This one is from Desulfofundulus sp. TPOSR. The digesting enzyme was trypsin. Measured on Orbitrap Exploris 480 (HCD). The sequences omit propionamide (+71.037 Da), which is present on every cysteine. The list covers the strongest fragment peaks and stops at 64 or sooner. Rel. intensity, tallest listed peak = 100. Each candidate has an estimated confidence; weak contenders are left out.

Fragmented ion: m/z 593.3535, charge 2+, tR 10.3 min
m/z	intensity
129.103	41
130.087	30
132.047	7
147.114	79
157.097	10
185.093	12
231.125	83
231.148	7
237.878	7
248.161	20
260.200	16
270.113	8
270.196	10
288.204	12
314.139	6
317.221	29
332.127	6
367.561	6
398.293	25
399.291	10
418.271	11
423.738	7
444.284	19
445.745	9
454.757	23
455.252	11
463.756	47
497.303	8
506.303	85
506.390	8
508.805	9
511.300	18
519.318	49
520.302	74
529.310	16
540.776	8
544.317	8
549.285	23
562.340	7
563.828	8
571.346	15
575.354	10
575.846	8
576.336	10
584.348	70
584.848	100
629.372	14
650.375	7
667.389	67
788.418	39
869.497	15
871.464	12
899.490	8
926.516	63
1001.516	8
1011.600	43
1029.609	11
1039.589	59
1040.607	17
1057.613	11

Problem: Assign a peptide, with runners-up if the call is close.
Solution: RLKPGDTTGIK - 99%

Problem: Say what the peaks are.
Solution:
m/z 129.103: y1-H2O
m/z 130.087: y1-NH3
m/z 147.114: y1
m/z 260.200: y2
m/z 270.113: internal-PGD
m/z 270.196: b2
m/z 317.221: y3
m/z 398.293: b3
m/z 418.271: y4
m/z 454.757: b9-H2O^2
m/z 455.252: b9-NH3^2
m/z 463.756: b9^2
m/z 506.303: y10-H2O^2
m/z 511.300: b10-H2O^2
m/z 519.318: y5
m/z 520.302: b10^2
m/z 584.348: p-H2O^2
m/z 584.848: p-NH3^2
m/z 650.375: b6-NH3
m/z 667.389: b6
m/z 788.418: y8
m/z 869.497: b8
m/z 899.490: y9-NH3
m/z 926.516: b9
m/z 1011.600: y10-H2O
m/z 1029.609: y10
m/z 1039.589: b10

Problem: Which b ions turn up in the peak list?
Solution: b2, b3, b6, b8, b9 and b10.

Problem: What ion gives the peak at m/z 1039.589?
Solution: That peak, m/z 1039.589, is b10: the first 10 residues (RLKPGDTTGI), charge 1+.